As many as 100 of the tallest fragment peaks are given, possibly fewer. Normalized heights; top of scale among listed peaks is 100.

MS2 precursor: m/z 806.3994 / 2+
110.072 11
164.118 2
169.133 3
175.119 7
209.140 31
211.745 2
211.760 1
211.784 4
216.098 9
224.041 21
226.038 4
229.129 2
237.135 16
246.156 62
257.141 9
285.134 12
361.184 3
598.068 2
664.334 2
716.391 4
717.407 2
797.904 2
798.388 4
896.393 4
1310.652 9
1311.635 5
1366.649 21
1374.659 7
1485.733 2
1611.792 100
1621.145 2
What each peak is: 175.119 [y1], 246.156 [y2], 361.184 [y3], 716.391 [y6], 664.334 [y11++], 285.134 [b2], 896.393 [b7], 1366.649 [b11], 229.129 [y2-NH3], 1310.652 [y11-NH3], 257.141 [a2], 1611.792 [parent], 110.072 [Imm-H]
Possible identities:
1. HFPNREDLLEDAR (prob. 0.90)
Matched intensity: 68% | Bond coverage: 5 of 12 | From protein: Enoyl-[acyl-carrier-protein] reductase [NADPH] FabL (fabL, P71079) | Residues the ladder does not order: H1-F2, P3-D7, L8-E10

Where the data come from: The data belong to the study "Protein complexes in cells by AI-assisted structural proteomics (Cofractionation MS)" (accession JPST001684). Origin (species): Bacillus subtilis subsp. subtilis str. 168. The sample: strain: 168. Protein digestion was performed with trypsin. Spectra from Q Exactive.